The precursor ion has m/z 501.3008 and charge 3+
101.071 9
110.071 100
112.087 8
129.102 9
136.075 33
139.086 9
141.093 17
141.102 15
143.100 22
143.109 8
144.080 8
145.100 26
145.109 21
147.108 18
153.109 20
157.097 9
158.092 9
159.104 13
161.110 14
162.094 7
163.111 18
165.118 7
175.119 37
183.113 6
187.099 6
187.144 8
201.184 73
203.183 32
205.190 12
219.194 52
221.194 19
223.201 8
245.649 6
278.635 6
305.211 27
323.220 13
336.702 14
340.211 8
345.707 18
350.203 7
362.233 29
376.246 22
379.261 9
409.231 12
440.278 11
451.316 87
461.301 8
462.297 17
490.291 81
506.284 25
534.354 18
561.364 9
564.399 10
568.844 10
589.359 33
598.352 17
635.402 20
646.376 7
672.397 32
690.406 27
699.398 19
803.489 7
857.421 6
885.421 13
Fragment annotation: [(451.316, "y1 +K(itraq8)"), (598.352, "y2 +M(ox)"), (699.398, "y3 +T"), (350.203, "y3++"), (362.233, "b1 +(itraq8)-G"), (490.291, "b2 +Q"), (589.359, "b3 +V"), (690.406, "b4 +T"), (803.489, "b5 +L"), (534.354, "y2-CH4SO"), (635.402, "y3-CH4SO"), (672.397, "b4-H2O"), (462.297, "a2"), (561.364, "a3"), (101.071, "Q immonium"), (305.211, "tag ion")]
Interpretation: (itraq8)-GQVTLTM(ox)K(itraq8)
Match confidence: 0.99
PTMs: an iTRAQ 8-plex tag on the N-terminus, oxidation on M7 and an iTRAQ 8-plex tag on K8
Formula: C51[13C]14H116N16[15N]2O19S
Calculated mass: 1500.8795 Da
Error: +0.7 ppm
Backbone bonds with an ion: 7 of 7
Protein: Elongation factor Ts, mitochondrial (EFTS, A0A9R1KYH3)
Protein positions: 318-325
Precursor neutral mass: 1500.881 Da

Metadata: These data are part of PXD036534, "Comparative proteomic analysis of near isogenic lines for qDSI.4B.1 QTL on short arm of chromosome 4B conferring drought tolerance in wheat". Sample source (organism): Triticum aestivum. Near-isogenic wheat lines differing at the drought tolerance QTL qDSI.4B.1 on chromosome 4BS (tolerant versus susceptible isolines) were grown under well-watered or drought stress conditions, and flag leaves were sampled 7 days after anthesis. Leaf proteomes were compared by iTRAQ 8-plex labelling to find proteins behind the tolerance, with three biological replicates. Flag leaf protein extracted in SDS buffer, chloroform/methanol precipitated, trypsin digested, reduced/alkylated (TCEP/MMTS), iTRAQ 8-plex labelled and pooled; high-pH C18 fractionation into 12 fractions; nanoLC C18 on Q Exactive HF, data-dependent MS/MS. Recorded for this sample: strain: near-isogenic line pair qDSI.4B.1-8; material: flag leaf; time: 7 days after anthesis; fraction: 8. The sample was digested using trypsin. Analysis was carried out on Q Exactive HF.